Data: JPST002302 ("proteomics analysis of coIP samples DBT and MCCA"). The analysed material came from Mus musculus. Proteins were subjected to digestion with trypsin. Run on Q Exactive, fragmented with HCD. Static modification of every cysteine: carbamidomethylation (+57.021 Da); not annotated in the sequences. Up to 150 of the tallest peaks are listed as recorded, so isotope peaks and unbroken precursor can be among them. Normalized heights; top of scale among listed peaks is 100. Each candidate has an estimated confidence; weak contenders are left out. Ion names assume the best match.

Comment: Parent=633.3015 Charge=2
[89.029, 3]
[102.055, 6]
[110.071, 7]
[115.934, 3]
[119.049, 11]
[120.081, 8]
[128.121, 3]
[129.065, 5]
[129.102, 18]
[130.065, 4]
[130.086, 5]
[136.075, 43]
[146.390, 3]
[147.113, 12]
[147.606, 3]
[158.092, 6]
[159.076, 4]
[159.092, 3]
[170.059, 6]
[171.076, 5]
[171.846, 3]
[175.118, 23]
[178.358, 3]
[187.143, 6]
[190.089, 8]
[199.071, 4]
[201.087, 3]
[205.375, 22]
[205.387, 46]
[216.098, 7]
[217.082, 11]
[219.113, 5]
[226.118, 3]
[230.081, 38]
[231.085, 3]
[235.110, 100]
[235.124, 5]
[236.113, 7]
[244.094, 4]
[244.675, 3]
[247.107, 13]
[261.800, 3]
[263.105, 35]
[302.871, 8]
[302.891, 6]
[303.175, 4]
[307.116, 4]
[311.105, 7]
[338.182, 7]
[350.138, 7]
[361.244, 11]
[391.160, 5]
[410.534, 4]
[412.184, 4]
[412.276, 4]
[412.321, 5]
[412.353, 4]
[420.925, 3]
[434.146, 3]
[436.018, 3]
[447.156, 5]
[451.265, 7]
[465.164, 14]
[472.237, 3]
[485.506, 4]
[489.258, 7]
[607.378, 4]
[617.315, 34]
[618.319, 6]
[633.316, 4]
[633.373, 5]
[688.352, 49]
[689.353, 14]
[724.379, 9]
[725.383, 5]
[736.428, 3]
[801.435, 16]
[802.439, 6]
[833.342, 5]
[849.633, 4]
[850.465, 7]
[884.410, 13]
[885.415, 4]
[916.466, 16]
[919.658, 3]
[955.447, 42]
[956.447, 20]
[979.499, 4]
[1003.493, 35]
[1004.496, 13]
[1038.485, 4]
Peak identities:
175.118,y1+
303.175,y2+
489.258,y3+
617.315,y5+
688.352,y6+
801.435,y7+
916.466,y8+
1003.493,y9+
263.105,b2+
350.138,b3+
465.164,b4+
158.092,y1-NH3+
447.156,b4-H2O+
235.110,a2+
129.065,int. AG
159.092,W immonium
236.113,a2+ 13C
618.319,y5+ 13C
689.353,y6+ 13C
802.439,y7+ 13C
1004.496,y9+ 13C
Hits:
#1 M(diox)VSDIAGAWQR - likely